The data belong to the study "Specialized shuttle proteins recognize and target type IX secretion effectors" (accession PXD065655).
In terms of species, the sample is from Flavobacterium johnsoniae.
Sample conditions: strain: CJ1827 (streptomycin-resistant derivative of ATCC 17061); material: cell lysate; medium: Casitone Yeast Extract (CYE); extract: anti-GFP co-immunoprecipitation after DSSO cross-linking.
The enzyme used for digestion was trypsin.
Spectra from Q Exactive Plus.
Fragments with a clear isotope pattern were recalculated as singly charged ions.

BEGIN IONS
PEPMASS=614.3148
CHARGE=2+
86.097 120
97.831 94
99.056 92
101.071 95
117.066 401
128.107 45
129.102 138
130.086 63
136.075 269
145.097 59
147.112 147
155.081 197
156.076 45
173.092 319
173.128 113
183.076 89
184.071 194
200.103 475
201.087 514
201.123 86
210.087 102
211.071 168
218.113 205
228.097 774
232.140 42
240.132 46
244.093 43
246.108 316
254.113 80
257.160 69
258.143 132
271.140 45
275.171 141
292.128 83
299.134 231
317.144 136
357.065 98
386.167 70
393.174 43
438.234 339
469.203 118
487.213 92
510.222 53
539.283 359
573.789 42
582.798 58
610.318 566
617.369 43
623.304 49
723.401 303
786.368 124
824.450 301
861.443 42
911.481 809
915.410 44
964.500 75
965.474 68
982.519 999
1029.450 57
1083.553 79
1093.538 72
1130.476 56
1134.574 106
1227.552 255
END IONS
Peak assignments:
  86.097 immonium L/I
  101.071 immonium Q
  117.066 a1
  129.102 y1-H2O
  130.086 y1-NH3
  136.075 immonium Y
  145.097 internal-TA-CO
  147.112 y1
  155.081 internal-TA-H2O
  173.092 internal-TA
  218.113 a2
  228.097 b2-H2O
  246.108 b2
  257.160 y2-H2O
  258.143 y2-NH3
  275.171 y2
  292.128 internal-YQ
  299.134 b3-H2O
  317.144 b3
  386.167 b4-H2O
  393.174 internal-TYQ
  438.234 y3
  487.213 b5-H2O
  539.283 y4
  610.318 y5
  723.401 y6
  824.450 y7
  911.481 y8
  964.500 y9-H2O
  982.519 y9
Suggested sequence: (cam)-STASTIATYQK (confidence 70%)
Neutral mass: 1226.615 Da